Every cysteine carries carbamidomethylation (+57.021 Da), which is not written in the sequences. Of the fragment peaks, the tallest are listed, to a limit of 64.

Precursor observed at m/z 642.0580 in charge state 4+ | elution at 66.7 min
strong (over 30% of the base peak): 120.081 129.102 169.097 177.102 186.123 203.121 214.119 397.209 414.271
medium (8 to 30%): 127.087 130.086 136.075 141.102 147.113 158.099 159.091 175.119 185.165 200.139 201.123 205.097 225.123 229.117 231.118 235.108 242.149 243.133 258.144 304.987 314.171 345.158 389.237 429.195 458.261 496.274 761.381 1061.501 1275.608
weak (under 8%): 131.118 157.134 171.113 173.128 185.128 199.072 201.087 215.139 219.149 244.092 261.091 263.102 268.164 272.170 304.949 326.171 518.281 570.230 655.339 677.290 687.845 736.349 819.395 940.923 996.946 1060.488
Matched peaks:
120.081	immonium F
129.102	y1-H2O
130.086	y1-NH3
147.113	y1
186.123	a2
214.119	b2
258.144	y2-H2O
345.158	b3
389.237	y3
518.281	y4
655.339	y5
687.845	y11^2
761.381	y12^2
940.923	y15^2
1060.488	y8
1061.501	y17^2
1275.608	y10
Leading candidate: NVMVLQDEN(+0.98)FVSKEEFHEIEK (prob. 0.95)
Molecular formula: C113H173N27O39S
Error: -2.9 ppm
Intensity explained: 38%
Bonds covered: 12 of 20
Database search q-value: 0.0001
Stretches of unproven order: N1-V2, L5-Q6, D7-N9, S12-K13, E14-F16, I19-E20

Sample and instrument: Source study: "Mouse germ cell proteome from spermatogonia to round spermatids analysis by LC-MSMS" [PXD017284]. The sample originates from Mus musculus. Sample details: material: male germ cells; time: round spermatids; fraction: fraction 1. Digestion: trypsin. Run on Q Exactive HF, fragmented with HCD.